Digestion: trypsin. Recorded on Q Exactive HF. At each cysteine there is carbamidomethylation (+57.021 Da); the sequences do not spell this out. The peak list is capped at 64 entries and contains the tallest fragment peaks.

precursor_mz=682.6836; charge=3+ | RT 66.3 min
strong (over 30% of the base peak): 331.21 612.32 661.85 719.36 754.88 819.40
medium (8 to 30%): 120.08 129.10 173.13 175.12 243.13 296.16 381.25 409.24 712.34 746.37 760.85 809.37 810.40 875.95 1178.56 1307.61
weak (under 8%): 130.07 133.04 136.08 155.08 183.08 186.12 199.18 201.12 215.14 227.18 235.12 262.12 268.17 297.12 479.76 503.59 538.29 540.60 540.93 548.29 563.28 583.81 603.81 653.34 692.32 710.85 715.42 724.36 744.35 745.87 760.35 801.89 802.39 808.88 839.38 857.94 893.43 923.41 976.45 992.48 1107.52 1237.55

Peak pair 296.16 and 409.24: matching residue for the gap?
The residue mass of leucine or isoleucine (L/I) is 113.08, which matches the gap of 113.08.

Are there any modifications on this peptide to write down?
Yes. Mods: cyclisation to pyroglutamate on the N-terminus.

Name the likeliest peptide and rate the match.
[Gln->pyro-Glu]-QALLEADVGAHQDRIDGVR
Assignment confidence: very strong

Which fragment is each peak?
754.88	y(14)(2+)
819.40	y(15)(2+)
661.85	y(12)(2+)
331.21	y(3)
719.36	y(13)(2+)
612.32	y(11)(2+)
810.40	y(15)-H2O(2+)
875.95	y(16)(2+)
243.13	int LE
296.16	b(3)
381.25	a(4)
175.12	y(1)
409.24	b(4)
746.37	y(14)-NH3(2+)
199.18	int LL-CO
268.17	a(3)
538.29	b(5)
710.85	y(13)-NH3(2+)
215.14	int LE-CO
155.08	a(2)
548.29	y(9)(2+)
227.18	int LL
583.81	y(10)(2+)
653.34	y(12)-NH3(2+)
715.42	y(6)
603.81	y(11)-NH3(2+)
479.76	y(8)(2+)
183.08	b(2)
745.87	y(14)-H2O(2+)

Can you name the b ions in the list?
b2, b3, b4 and b5.